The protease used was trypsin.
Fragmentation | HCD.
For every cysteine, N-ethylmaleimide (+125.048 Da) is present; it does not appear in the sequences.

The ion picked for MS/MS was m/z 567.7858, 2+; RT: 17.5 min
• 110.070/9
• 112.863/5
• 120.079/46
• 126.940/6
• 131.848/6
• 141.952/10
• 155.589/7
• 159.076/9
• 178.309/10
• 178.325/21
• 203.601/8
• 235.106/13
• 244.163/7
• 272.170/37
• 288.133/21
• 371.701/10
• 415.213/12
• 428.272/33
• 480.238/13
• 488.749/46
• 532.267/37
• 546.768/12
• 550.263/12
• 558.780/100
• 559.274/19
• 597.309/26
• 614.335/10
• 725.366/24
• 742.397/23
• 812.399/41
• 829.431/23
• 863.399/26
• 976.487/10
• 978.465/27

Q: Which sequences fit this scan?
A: ASFSGAGERPR
Estimated probability: 99%

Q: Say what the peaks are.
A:
| m/z | ion |
|---|---|
| 558.780 | precursor-H2O++ |
| 488.749 | y9++ |
| 120.079 | imm. F |
| 812.399 | y8-NH3+ |
| 272.170 | y2+ |
| 532.267 | y10++ |
| 428.272 | y3+ |
| 863.399 | b9+ |
| 597.309 | y5-NH3+ |
| 725.366 | y7-NH3+ |
| 742.397 | y7+ |
| 829.431 | y8+ |
| 288.133 | b3-H2O+ |
| 559.274 | precursor-NH3++ |
| 480.238 | y9-NH3++ |
| 235.106 | internal SF |
| 415.213 | y8++ |
| 371.701 | y7++ |
| 614.335 | y5+ |
| 976.487 | y9+ |
| 159.076 | b2+ |

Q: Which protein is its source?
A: Proteophosphoglycan ppg4 (AAT19DRAFT_9921, A0A2T0A1C1, Rhodotorula toruloides), residues 784 to 794; number of other genes with the same peptide: 3.

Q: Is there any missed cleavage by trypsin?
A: No missed sites.

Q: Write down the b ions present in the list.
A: b2 and b9.